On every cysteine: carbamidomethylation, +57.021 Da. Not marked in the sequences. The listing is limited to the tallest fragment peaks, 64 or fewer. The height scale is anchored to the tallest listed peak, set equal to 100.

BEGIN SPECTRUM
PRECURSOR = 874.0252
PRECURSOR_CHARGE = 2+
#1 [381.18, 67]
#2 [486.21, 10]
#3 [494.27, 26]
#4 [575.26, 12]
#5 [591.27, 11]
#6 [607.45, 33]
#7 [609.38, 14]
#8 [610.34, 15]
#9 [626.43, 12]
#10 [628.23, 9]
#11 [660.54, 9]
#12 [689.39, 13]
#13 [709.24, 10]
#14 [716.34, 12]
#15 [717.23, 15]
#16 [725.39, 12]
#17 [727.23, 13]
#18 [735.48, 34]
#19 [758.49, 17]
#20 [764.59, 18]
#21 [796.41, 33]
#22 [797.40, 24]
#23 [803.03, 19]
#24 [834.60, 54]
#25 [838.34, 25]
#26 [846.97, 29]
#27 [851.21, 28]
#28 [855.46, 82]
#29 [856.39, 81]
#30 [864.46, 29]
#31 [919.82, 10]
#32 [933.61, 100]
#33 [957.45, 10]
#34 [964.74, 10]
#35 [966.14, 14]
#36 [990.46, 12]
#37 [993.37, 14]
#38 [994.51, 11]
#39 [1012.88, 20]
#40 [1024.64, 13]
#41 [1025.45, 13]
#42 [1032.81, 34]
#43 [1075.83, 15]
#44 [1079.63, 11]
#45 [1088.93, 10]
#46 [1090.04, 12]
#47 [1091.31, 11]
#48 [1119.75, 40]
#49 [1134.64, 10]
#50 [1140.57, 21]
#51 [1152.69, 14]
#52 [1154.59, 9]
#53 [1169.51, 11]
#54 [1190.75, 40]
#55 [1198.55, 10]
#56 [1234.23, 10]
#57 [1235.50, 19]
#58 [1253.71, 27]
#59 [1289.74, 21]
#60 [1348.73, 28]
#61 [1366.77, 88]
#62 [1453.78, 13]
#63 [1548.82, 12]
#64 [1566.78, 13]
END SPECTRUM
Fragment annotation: y(3) (381.18) | y(4) (494.27) | y(5) (607.45) | y(6) (735.48) | y(7) (834.60) | y(8) (933.61) | y(9) (1032.81) | y(10) (1119.75) | y(11) (1190.75) | y(12) (1289.74) | b(6) (628.23) | b(11) (1140.57) | b(12) (1253.71) | b(13) (1366.77) | b(14) (1453.78) | b(15) (1566.78) | b(6)-H2O (610.34) | b(8)-H2O (796.41) | b(13)-H2O (1348.73) | b(15)-H2O (1548.82)
Peptide candidates:
* LNTEVASVVVQLLSIR[Label:13C(6)]	almost certain, 99%
Formula: C71[13C]6H137N21O24
Calculated monoisotopic mass: 1746.0347 Da
Precursor mass error: +0.7 ppm
Bonds covered: 12 of 15
Neutral mass: 1746.036 Da
Order taken from the database: L1-E4

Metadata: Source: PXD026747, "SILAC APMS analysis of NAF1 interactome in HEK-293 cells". The origin of the sample is Homo sapiens. Experimental condition: strain: Flp-In T-REx 293; material: cells; time: 3 h induction. Protease for the digest: trypsin. Instrument used: LTQ Orbitrap Elite. Low-resolution MS/MS; allow 0.5 m/z on fragment masses.